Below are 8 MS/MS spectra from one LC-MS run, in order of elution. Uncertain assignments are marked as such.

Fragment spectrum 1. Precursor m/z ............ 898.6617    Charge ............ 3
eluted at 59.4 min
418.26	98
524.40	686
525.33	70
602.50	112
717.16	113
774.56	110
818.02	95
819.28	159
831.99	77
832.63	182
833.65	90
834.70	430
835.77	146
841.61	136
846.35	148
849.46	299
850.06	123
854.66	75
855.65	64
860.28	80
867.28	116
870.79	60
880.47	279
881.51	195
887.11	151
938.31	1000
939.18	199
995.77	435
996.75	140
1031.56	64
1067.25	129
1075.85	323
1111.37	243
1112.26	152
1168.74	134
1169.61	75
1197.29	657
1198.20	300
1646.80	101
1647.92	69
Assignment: DGQGDAC[Carbamidomethyl]DPDDDN[Deamidated]DGVPDDRDNC[Carbamidomethyl]R
Certainty: favoured, 65%
Other contenders: DGQGDAC[Carbamidomethyl]DPDDDNDGVPDDRDN[Deamidated]C[Carbamidomethyl]R (outside chance, 15%)
From protein: Thrombospondin-2 (THBS2, P35442) | Species: Homo sapiens
Fragment assignments for the leading candidate:
418.26: y(6)++
524.40: y(8)++
602.50: y(10)++
717.16: y(12)++
832.63: y(14)++
938.31: y(16)++
995.77: y(17)++
1075.85: y(18)++
1111.37: y(19)++
1168.74: y(20)++
1197.29: y(21)++
841.61: y(22)+++
860.28: y(23)+++
819.28: b(8)
1031.56: b(10)
774.56: b(15)++ or y(13)++

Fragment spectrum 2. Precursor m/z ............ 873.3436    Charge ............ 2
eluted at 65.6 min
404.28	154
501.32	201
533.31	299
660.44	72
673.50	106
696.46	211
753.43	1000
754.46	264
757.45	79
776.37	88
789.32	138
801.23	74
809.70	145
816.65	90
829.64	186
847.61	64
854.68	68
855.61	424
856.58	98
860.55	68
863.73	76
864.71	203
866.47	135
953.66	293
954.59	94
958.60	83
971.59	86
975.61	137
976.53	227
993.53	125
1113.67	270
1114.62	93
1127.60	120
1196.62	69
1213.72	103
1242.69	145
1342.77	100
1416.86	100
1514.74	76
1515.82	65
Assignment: AGNSC[Propionamide]EC[Carbamidomethyl]SLGYEGDGR
Certainty: favoured, 70%
Fragment assignments:
404.28: y(4)
533.31: y(5)
696.46: y(6)
753.43: y(7)
866.47: y(8)
953.66: y(9)
1113.67: y(10)
1242.69: y(11)
1416.86: y(12)
809.70: y(14)++
993.53: b(9)
1213.72: b(11)
1342.77: b(12)
1514.74: b(14)
776.37: b(7)-NH3
975.61: b(9)-H2O
976.53: b(9)-NH3
1196.62: b(11)-NH3
864.71: parent-H2O++
754.46: y(7) isotope
954.59: y(9) isotope
1114.62: y(10) isotope
1515.82: b(14) isotope

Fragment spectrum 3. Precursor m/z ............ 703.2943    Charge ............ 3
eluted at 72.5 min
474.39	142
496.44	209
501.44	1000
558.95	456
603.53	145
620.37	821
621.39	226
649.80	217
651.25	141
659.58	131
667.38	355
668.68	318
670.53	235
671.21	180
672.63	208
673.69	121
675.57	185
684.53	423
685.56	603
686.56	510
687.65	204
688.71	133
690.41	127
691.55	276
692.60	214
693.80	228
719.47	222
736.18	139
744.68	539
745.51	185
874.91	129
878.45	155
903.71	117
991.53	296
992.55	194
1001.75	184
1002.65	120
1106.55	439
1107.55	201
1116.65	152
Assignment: LC[Carbamidomethyl]QC[Carbamidomethyl]SDNIDPN[Deamidated]AVGNC[Carbamidomethyl]NR
Certainty: uncertain, 50%
Other contenders: LC[Carbamidomethyl]QC[Carbamidomethyl]SDNIDPNAVGNC[Carbamidomethyl]NR with an M+1 precursor (outside chance, 15%); LC[Carbamidomethyl]QC[Carbamidomethyl]SDN[Deamidated]IDPNAVGNC[Carbamidomethyl]NR (outside chance, 10%); LC[Carbamidomethyl]Q[Deamidated]C[Carbamidomethyl]SDNIDPNAVGNC[Carbamidomethyl]NR (outside chance, 5%)
Fragment assignments for the leading candidate:
620.37: y(5)
719.47: y(6)
878.45: b(7)
991.53: b(8)
1106.55: b(9)
744.68: b(13)++
621.39: y(5) isotope
992.55: b(8) isotope
1107.55: b(9) isotope

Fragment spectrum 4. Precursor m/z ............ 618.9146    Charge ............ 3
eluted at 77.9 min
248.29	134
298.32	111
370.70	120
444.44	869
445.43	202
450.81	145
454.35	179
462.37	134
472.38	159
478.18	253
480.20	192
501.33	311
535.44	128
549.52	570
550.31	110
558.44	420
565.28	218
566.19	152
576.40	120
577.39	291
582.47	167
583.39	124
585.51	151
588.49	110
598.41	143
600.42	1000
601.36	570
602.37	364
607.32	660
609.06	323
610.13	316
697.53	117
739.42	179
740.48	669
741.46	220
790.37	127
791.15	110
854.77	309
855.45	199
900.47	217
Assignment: KE[Methyl]SC[Carbamidomethyl]GYDTC[Carbamidomethyl]YDWEK
Certainty: uncertain, 55%
Other contenders: K[Methyl]ESC[Carbamidomethyl]GYDTC[Carbamidomethyl]YDWEK (outside chance, 20%); KESC[Carbamidomethyl]GYD[Methyl]TC[Carbamidomethyl]YDWEK (outside chance, 15%)
From protein: Complement component C6 (C6, P13671) | Species: Homo sapiens
Fragment assignments for the leading candidate:
462.37: y(3)
577.39: y(4)
740.48: y(5)
900.47: y(6)
450.81: y(6)++
501.33: y(7)++
576.40: b(5)
739.42: b(6)
478.18: b(8)++
558.44: b(9)++
697.53: b(11)++
790.37: b(12)++
854.77: b(13)++
549.52: b(9)-H2O++
741.46: y(5) isotope

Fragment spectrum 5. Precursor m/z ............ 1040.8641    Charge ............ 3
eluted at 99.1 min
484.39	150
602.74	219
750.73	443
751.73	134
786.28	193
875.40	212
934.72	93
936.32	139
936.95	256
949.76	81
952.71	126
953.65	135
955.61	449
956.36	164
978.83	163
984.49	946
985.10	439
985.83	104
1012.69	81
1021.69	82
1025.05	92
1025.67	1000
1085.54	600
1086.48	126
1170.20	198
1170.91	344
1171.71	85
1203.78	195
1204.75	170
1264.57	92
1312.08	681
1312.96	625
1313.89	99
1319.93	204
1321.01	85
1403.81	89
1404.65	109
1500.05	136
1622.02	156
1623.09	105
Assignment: VASGPSPGEGISPQSAQAPQAPGDN[Deamidated]HVVPVLR
Certainty: uncertain, 40%
Fragment assignments:
484.39: y(4)
934.72: y(8)
1203.78: y(11)
602.74: y(11)++
1500.05: y(14)
750.73: y(14)++
786.28: y(15)++
1085.54: y(21)++
1170.20: y(23)++
1312.08: y(26)++
1403.81: y(28)++
936.32: y(28)+++
955.61: y(29)+++
984.49: y(30)+++
952.71: b(11)
1264.57: b(14)
1622.02: b(18)
1021.69: b(12)-H2O
1204.75: y(11) isotope
1623.09: b(18) isotope

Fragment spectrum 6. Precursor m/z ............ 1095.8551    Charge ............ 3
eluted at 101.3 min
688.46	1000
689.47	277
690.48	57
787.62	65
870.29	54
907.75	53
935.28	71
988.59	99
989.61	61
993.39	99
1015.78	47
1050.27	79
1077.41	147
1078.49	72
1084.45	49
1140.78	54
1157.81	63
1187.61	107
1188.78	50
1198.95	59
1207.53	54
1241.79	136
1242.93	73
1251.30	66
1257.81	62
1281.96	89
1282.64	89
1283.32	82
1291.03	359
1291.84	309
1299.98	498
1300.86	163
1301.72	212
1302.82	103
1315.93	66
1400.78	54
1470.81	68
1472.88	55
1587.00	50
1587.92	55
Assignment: none found

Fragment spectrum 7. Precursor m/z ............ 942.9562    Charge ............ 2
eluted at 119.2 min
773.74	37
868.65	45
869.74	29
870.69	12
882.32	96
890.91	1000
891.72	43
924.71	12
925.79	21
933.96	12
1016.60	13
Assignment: IFFYDSEN[Deamidated]PPASEVLR
Certainty: outside chance, 30%
Other contenders: IFFYDSENPPASEVLR with an M+1 precursor (outside chance, 5%)
Fragment assignments for the leading candidate:
868.65: y(8)
869.74: y(8) isotope

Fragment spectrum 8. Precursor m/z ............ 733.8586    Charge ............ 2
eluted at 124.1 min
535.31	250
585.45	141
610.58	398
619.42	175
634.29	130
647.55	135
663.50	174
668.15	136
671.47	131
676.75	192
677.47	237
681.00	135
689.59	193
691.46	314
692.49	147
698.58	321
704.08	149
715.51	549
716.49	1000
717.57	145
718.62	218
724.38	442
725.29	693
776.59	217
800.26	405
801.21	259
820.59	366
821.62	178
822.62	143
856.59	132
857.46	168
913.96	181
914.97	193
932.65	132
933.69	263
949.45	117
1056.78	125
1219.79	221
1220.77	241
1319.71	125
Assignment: FVTWIEGVMRN[Deamidated]N
Certainty: favoured, 70%
Other contenders: FVTWIEGVMRNN[Deamidated] (outside chance, 20%)
From protein: Plasminogen (PLG, P00747) | Species: Homo sapiens
Fragment assignments for the leading candidate:
535.31: y(4)
691.46: y(6)
820.59: y(7)
933.69: y(8)
1220.77: y(10)
1319.71: y(11)
647.55: b(5)
776.59: b(6)
932.65: b(8)
1219.79: b(10)
610.58: b(10)++
668.15: b(11)++
725.29: parent-H2O++
692.49: y(6) isotope
821.62: y(7) isotope

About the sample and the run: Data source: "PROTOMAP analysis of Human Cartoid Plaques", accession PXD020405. Sample origin: Homo sapiens. Recorded for this sample: material: carotid atherosclerotic plaque tissue; clinical group: carotid atherosclerosis; method: SDS-PAGE in-gel tryptic digest, label-free LC-MS/MS; fraction: gel band 4. The protease here was trypsin. Which fragmentation method? CID. Fragment m/z values are accurate only to about 0.5.